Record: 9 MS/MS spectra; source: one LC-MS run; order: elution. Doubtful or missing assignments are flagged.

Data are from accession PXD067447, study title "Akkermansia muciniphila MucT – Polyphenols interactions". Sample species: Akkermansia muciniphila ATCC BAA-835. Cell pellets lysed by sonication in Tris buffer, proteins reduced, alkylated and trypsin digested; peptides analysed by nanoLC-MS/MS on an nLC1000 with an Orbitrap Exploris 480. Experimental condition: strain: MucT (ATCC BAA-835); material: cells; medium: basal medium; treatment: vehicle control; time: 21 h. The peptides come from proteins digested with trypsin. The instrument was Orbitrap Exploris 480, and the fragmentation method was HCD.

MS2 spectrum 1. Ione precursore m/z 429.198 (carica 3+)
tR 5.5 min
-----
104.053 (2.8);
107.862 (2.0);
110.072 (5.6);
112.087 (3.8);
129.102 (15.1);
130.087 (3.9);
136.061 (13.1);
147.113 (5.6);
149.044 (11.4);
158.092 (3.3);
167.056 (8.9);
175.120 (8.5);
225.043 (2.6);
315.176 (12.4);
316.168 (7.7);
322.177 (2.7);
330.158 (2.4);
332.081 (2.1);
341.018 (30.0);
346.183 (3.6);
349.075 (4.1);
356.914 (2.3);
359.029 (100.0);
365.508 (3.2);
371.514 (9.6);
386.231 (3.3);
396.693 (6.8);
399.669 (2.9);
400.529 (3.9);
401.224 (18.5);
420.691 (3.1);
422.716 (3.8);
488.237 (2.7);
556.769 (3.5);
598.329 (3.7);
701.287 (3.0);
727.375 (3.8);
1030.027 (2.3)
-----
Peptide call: no confident match

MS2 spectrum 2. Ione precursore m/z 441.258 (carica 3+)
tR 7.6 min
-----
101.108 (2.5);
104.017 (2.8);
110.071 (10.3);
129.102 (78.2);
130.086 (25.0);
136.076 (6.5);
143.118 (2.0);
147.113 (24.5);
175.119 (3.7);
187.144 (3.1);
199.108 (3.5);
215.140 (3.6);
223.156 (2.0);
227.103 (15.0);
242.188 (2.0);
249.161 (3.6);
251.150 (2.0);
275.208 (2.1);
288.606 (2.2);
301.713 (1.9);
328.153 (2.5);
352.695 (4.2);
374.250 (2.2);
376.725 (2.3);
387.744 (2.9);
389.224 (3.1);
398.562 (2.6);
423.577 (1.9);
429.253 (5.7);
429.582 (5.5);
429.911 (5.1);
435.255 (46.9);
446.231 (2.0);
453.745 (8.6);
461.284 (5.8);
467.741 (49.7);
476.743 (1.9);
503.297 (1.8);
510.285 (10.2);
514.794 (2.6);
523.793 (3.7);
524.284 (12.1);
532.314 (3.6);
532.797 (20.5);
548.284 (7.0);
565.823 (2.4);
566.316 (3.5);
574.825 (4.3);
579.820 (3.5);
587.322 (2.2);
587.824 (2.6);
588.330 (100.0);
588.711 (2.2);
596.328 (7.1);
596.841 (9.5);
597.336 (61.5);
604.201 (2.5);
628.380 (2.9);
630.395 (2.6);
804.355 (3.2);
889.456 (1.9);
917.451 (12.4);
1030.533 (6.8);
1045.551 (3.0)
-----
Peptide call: LYRDRTEIKK (80%); else other (20%)
Assigned peaks: y1 at 147.11, y2 at 275.21, y6^2 at 387.74, b4 at 548.28, b5^2 at 352.70, b7^2 at 467.74, b8^2 at 524.28, b9^2 at 588.33, y1-18 at 129.10, y1-17 at 130.09, y8-17^2 at 514.79, y9-17^2 at 596.33, b7-17 at 917.45, b8-17 at 1030.53, b9-17^2 at 579.82, a2 at 249.16, prec-18^3 at 435.26, internal-IK at 242.19, immonium K at 101.11, immonium Y at 136.08

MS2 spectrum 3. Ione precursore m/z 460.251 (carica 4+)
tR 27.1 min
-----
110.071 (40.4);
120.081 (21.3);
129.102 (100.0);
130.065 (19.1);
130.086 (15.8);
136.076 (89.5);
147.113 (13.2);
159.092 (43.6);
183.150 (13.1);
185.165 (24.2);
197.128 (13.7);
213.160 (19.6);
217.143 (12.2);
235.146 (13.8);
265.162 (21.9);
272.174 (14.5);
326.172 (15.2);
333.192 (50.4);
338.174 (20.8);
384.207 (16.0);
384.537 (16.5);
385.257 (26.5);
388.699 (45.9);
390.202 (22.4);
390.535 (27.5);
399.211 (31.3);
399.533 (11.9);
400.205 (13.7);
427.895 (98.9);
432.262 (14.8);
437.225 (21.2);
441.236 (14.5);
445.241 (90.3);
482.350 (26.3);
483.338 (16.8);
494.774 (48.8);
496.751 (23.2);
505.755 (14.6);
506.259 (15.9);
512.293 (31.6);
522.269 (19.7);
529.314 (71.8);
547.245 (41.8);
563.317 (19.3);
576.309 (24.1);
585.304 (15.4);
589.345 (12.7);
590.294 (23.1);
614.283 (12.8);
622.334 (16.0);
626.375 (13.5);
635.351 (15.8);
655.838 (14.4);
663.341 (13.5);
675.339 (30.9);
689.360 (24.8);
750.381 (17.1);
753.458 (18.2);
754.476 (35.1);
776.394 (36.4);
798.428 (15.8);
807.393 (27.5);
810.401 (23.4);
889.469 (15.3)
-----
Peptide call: HGSRSEVKEWLPVWK (95%)
Chemical formula: C85H128N24O22
Assigned peaks: y1 at 147.11, y2 at 333.19, y3 at 432.26, y4 at 529.31, y4^2 at 265.16, b8^2 at 441.24, b9^2 at 505.76, b10^3 at 399.53, b11^3 at 437.23, y1-18 at 129.10, y1-17 at 130.09, y4-17 at 512.29, b9-18^2 at 496.75, immonium H at 110.07, immonium W at 159.09, b9^2 iso1 at 506.26
Further peaks fit a co-eluting peptide: NFKAEVYVLTKEEGGR [z=4] - y5 at 547.25, b5 at 590.29, y6 at 675.34, b6 at 689.36, y7 at 776.39

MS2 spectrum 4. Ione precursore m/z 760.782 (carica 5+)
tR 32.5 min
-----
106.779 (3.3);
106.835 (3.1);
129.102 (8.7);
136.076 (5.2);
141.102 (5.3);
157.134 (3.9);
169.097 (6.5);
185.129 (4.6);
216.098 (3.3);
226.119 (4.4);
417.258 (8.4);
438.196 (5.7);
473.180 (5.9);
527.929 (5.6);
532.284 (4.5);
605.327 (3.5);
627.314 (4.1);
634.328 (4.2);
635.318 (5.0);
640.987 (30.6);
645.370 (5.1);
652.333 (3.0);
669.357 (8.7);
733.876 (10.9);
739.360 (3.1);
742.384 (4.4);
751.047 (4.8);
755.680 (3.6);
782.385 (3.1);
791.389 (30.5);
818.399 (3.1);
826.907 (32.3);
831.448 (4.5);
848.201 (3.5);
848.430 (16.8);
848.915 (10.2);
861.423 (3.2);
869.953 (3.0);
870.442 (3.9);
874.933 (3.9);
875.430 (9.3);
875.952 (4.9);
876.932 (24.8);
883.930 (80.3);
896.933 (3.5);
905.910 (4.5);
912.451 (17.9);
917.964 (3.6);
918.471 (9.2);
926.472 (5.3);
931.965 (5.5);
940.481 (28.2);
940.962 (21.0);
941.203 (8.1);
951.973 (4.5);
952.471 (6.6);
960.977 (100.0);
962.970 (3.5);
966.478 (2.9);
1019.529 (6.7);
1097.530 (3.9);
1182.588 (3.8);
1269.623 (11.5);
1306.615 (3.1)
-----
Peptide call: not identified

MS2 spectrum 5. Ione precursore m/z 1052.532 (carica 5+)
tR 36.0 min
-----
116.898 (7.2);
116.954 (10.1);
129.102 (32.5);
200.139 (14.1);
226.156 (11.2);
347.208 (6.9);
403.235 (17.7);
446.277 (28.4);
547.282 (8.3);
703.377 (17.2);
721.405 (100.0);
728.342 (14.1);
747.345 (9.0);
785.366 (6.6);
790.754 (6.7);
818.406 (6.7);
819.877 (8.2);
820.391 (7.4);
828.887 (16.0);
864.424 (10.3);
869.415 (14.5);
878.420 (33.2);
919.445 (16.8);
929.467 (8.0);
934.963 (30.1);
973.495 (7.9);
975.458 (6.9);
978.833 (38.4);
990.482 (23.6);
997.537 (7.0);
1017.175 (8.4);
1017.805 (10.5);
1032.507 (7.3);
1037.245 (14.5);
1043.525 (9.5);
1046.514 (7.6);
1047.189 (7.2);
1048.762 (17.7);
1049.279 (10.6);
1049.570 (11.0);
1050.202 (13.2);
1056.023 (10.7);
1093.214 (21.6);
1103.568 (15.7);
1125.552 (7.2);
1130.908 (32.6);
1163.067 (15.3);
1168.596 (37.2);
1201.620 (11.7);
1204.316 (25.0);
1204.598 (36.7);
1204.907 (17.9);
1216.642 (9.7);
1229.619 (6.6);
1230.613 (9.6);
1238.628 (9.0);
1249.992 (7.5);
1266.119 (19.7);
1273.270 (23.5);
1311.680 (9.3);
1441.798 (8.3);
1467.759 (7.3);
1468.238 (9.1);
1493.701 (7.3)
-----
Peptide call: not identified

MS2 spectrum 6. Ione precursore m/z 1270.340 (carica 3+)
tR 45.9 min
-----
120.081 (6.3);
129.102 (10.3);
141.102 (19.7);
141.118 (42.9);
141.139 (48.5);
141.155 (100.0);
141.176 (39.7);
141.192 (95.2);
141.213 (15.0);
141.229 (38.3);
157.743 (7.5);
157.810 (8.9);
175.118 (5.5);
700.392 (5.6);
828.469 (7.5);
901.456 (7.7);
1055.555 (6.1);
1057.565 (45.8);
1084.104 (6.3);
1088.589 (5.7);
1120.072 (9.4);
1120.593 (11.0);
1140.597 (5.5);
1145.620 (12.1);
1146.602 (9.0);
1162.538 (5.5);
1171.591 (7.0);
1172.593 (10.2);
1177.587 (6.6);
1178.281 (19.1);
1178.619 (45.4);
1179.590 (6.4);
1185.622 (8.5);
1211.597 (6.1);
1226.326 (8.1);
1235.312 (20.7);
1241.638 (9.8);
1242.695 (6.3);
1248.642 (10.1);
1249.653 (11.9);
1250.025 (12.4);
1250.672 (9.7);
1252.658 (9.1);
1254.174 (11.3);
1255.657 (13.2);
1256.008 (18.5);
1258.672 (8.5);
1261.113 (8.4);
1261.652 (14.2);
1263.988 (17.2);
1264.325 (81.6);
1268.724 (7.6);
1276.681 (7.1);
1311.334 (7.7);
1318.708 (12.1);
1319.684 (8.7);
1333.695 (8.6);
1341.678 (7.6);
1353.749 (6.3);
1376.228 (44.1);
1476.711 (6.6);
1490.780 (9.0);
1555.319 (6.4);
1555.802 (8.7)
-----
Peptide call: no confident match

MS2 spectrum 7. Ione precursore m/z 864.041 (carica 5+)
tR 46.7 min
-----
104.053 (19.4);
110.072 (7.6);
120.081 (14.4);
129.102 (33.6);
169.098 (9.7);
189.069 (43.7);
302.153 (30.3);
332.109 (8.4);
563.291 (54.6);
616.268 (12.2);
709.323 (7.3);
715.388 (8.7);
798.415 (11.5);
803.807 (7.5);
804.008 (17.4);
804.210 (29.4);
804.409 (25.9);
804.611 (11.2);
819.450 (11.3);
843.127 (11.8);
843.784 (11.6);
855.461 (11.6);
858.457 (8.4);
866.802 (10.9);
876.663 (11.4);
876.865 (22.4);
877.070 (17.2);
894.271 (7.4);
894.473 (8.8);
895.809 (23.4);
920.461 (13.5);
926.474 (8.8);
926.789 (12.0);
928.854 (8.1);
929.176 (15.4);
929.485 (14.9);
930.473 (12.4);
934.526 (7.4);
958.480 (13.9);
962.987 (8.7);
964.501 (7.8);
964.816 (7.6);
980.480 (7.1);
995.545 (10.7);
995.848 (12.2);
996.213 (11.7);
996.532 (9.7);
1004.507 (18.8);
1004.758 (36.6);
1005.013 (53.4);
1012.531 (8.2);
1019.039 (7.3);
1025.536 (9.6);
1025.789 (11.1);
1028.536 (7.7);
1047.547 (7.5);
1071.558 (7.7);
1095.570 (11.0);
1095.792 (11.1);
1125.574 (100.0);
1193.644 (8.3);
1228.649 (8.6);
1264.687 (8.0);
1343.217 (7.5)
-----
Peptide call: unassigned

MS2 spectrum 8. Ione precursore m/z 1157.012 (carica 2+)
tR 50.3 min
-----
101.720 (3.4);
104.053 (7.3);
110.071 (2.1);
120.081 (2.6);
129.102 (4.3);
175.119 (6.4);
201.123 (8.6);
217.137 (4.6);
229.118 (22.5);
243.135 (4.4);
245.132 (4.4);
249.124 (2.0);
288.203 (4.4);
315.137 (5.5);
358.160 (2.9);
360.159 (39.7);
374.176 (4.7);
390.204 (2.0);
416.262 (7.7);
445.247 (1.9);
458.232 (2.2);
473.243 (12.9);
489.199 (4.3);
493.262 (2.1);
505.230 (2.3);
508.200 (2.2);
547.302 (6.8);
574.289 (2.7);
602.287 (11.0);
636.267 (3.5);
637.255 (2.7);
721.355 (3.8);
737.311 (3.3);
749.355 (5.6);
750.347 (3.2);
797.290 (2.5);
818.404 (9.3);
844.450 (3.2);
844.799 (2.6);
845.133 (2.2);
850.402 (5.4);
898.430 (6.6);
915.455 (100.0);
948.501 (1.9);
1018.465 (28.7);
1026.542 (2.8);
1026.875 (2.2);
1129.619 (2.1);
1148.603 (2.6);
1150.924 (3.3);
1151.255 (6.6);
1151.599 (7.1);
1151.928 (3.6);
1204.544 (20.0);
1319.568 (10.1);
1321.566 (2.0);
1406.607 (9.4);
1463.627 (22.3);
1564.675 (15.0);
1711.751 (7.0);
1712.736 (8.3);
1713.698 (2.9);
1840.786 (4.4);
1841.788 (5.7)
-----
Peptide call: no confident match

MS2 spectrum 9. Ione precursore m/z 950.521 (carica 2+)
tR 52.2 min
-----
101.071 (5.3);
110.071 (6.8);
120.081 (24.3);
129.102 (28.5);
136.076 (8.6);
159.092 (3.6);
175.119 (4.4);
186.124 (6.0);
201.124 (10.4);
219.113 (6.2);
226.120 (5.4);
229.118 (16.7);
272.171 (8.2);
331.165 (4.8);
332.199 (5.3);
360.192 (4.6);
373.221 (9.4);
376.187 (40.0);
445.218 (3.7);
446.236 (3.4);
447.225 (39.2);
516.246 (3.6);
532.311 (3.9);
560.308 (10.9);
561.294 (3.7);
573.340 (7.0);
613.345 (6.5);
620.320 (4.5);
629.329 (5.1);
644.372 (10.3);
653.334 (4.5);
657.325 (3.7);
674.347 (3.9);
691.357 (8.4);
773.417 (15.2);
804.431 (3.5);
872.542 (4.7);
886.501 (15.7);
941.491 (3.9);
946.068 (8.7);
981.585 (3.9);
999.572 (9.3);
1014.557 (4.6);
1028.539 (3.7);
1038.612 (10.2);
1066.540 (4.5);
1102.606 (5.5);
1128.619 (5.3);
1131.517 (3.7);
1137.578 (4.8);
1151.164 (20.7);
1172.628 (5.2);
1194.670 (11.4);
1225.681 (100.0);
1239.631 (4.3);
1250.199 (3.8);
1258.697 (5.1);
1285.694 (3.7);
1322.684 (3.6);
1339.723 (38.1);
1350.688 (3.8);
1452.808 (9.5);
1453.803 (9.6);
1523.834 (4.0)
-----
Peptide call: unassigned
Part of the spectrum fits: DLFALNPELLEASITPR [z=2] - y1 at 175.12, b2 at 229.12, y2 at 272.17, y3 at 373.22, b3 at 376.19, b4 at 447.23, b5 at 560.31, y6 at 644.37, b6 at 674.35, y7 at 773.42, y8 at 886.50, y10 at 1128.62, y11 at 1225.68, y12 at 1339.72, y13 at 1452.81, y14 at 1523.83